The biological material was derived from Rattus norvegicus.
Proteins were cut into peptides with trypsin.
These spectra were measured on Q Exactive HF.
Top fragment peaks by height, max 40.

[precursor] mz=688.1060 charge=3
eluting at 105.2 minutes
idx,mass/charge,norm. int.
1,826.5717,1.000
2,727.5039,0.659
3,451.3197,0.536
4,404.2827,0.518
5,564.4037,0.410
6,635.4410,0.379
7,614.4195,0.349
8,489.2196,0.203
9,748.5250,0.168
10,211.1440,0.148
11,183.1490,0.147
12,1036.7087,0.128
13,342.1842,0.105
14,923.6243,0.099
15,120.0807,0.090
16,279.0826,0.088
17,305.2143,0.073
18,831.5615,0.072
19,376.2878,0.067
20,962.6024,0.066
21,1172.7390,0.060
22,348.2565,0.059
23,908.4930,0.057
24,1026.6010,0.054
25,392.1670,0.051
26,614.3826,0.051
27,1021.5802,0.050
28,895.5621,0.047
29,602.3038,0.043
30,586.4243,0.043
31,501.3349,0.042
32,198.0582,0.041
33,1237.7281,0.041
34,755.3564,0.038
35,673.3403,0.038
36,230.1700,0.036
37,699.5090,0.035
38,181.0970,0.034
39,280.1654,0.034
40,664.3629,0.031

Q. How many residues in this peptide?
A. Its length is 13 residues.

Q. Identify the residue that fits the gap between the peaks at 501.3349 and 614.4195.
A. Gap of 113.0846 observed, consistent with residue mass 113.0841 for leucine or isoleucine (L/I).

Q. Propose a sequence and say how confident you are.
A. [TMTpro]-VPIIVPIMM[Oxidation]LAIK[TMTpro]
Certainty: good, 95%

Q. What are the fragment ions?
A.
183.1490,int PI-CO
211.1440,int PI
279.0826,int MM[Oxidation]
305.2143,whole tag
342.1842,int PIM
376.2878,a(1)
392.1670,int IMM[Oxidation]
404.2827,b(1)
451.3197,y(1)
489.2196,int PIMM[Oxidation]
501.3349,b(2)
564.4037,y(2)
586.4243,a(3)
602.3038,int PIMM[Oxidation]L
614.4195,b(3)
635.4410,y(3)
673.3403,int PIMM[Oxidation]LA
699.5090,a(4)
727.5039,b(4)
748.5250,y(4)
826.5717,b(5)
831.5615,y(5)-CH4SO
895.5621,y(5)
923.6243,b(6)
962.6024,y(6)-CH4SO
1026.6010,y(6)
1036.7087,b(7)
1172.7390,y(8)-CH4SO

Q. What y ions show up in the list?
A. y1, y2, y3, y4, y5 and y6.

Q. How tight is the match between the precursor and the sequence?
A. The calculated m/z equals 688.1058; accordingly, the error equals +0.3 ppm.

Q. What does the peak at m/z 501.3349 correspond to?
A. For m/z 501.3349, the assignment is b(2): the first 2 residues (VP), charge 1+.

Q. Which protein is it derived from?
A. AP-3 complex subunit beta (Ap3b2, A0ABK0LE23), residues 182 to 194; the same sequence is also encoded elsewhere (other genes: 1).